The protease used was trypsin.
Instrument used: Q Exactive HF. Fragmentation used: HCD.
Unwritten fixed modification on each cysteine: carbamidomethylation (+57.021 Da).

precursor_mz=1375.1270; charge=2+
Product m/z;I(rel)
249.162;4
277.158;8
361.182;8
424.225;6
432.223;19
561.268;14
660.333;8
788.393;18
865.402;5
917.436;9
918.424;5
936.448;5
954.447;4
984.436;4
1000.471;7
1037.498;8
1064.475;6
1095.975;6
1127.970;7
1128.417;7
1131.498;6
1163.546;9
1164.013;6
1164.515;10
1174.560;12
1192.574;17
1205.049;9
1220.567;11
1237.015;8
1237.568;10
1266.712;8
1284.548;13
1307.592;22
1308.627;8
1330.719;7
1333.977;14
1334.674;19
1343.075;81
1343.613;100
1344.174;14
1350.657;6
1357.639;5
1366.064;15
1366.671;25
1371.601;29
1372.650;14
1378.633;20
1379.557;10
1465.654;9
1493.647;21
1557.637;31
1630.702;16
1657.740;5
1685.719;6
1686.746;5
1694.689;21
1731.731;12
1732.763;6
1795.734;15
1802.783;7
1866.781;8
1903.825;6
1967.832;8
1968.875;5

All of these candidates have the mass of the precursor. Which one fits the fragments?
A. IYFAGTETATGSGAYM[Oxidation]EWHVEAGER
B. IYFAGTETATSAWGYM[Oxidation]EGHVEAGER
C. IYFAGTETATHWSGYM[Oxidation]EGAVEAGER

Answer: C (IYFAGTETATHWSGYM[Oxidation]EGAVEAGER).

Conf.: very strong
Fragment ions:
249.162 a2
277.158 b2
361.182 y3
424.225 b3
432.223 y4
561.268 y5
660.333 y6
788.393 y8
865.402 b8-H2O
917.436 y9
936.448 b9-H2O
954.447 b9
984.436 y18²⁺
1000.471 y10-CH4SO
1037.498 b10-H2O
1064.475 y10
1127.970 y21²⁺
1174.560 b11-H2O
1192.574 b11
1205.049 y23-CH4SO²⁺
1237.015 y23²⁺
1284.548 y12
1307.592 y13-CH4SO
1350.657 a12
1371.601 y13
1378.633 b12
1465.654 b13
1557.637 y14
1866.781 y17
1967.832 y18